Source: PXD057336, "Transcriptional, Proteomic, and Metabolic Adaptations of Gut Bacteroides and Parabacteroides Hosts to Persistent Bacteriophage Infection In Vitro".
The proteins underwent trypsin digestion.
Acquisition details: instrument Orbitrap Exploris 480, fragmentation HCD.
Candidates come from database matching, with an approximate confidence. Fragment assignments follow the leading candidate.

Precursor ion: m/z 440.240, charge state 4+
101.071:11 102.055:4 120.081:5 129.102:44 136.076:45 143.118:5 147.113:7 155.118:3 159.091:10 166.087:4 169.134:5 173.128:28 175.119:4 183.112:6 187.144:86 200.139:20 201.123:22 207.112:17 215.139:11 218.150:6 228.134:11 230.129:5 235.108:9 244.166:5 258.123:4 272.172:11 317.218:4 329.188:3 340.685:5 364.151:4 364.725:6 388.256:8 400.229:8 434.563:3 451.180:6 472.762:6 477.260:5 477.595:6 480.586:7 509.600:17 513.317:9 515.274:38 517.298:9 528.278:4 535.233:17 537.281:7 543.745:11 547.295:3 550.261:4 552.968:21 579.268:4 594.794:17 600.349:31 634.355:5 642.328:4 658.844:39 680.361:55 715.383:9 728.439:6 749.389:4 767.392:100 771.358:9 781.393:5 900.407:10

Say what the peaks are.
187.144: a2 | 658.844: y11^2 | 515.274: y13^3 | 600.349: y5 | 552.968: y14^3 | 594.794: y10^2 | 101.071: imm Q | 215.139: b2 | 272.172: y2 | 715.383: y12^2 | 513.317: y4 | 400.229: y3 | 537.281: y9^2 | 364.725: y6^2 | 477.595: y12^3 M+1 | 472.762: y8^2 | 728.439: y6 | 477.260: y12^3 | 528.278: y9-18^2 | 175.119: y1 | 102.055: imm E

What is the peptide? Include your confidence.
* TLNLKDESEKSIQPR, probability 99%
Likely interfering peptide: ISYEAVAK [z=2] - 147.113: y1 | 201.123: b2 | 218.150: y2 | 317.218: y3 | 388.256: y4 | 517.298: y5 | 680.361: y6 | 767.392: y7